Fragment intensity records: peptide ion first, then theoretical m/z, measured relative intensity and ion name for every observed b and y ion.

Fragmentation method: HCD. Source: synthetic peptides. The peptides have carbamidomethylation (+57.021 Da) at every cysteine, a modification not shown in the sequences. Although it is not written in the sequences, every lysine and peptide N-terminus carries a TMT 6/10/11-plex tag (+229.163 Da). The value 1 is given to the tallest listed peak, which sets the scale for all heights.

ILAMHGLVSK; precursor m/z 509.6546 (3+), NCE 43
343.254 [0.210] [b_1], 376.276 [0.180] [y_1], 398.241 [0.240] [b_5^2],
426.752 [0.360] [b_6^2], 435.274 [0.030] [y_6^2], 456.338 [0.360] [b_2],
463.308 [0.520] [y_2], 483.294 [0.020] [b_7^2], 527.375 [1.000] [b_3],
562.376 [0.340] [y_3], 658.416 [0.770] [b_4], 675.460 [0.100] [y_4],
732.482 [0.220] [y_5], 795.475 [0.010] [b_5], 852.496 [0.020] [b_6],
869.541 [0.020] [y_6]

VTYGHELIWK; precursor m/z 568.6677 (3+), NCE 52
329.239 [0.370] [b_1], 376.276 [0.330] [y_1], 394.219 [0.040] [b_5^2],
430.286 [0.510] [b_2], 458.740 [0.020] [b_6^2], 562.355 [0.210] [y_2],
593.350 [0.380] [b_3], 650.371 [1.000] [b_4], 675.439 [0.040] [y_3],
787.430 [0.020] [b_5]

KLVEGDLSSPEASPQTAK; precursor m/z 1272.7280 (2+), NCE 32
376.276 [0.440] [y_1], 447.313 [0.230] [y_2], 548.361 [0.250] [y_3],
587.428 [0.380] [b_1], 676.419 [0.020] [y_4], 694.414 [0.030] [b_9^2],
700.512 [0.240] [b_2], 773.472 [1.000] [y_5], 799.581 [0.300] [b_3],
807.461 [0.040] [b_11^2], 842.980 [0.050] [b_12^2], 860.504 [0.360] [y_6],
886.496 [0.090] [b_13^2], 928.623 [0.400] [b_4], 931.541 [0.280] [y_7],
985.645 [0.060] [b_5], 999.051 [0.040] [b_15^2], 1049.575 [0.050] [b_16^2],
1060.584 [0.030] [y_8], 1085.094 [0.040] [b_17^2], 1100.672 [0.800] [b_6],
1157.636 [0.580] [y_9], 1213.756 [0.190] [b_7], 1244.668 [0.230] [y_10],
1300.788 [0.220] [b_8], 1331.700 [0.170] [y_11], 1387.820 [0.300] [b_9],
1444.785 [0.400] [y_12], 1559.811 [0.040] [y_13], 1613.915 [0.160] [b_11],
1616.833 [0.160] [y_14], 1684.952 [0.140] [b_12], 1745.875 [0.080] [y_15],
1771.984 [0.210] [b_13], 1844.944 [0.040] [y_16], 1958.028 [0.040] [y_17],
1997.096 [0.020] [b_15]

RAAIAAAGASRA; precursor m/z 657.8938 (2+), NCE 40
246.156 [0.160] [y_2], 333.188 [0.300] [y_3], 386.271 [0.790] [b_1],
392.256 [0.440] [b_6^2], 427.774 [0.290] [b_7^2], 456.285 [1.000] [b_8^2],
491.803 [0.560] [b_9^2], 532.284 [0.240] [y_6], 535.319 [0.490] [b_10^2],
603.321 [0.200] [y_7], 613.370 [0.640] [b_11^2], 674.358 [0.350] [y_8],
712.467 [0.190] [b_5], 783.504 [0.230] [b_6], 787.442 [0.230] [y_9],
854.541 [0.230] [b_7], 858.479 [0.710] [y_10], 911.562 [0.440] [b_8],
929.516 [0.950] [y_11], 982.600 [0.200] [b_9]

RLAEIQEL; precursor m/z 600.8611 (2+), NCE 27
132.102 [0.050] [y_1], 261.145 [0.050] [y_2], 350.221 [0.150] [b_4^2],
386.271 [0.030] [b_1], 389.203 [0.040] [y_3], 406.763 [0.080] [b_5^2],
470.793 [0.470] [b_6^2], 499.355 [0.010] [b_2], 502.287 [0.010] [y_4],
535.314 [1.000] [b_7^2], 570.393 [0.020] [b_3], 699.435 [0.080] [b_4],
812.519 [0.060] [b_5], 940.578 [0.090] [b_6]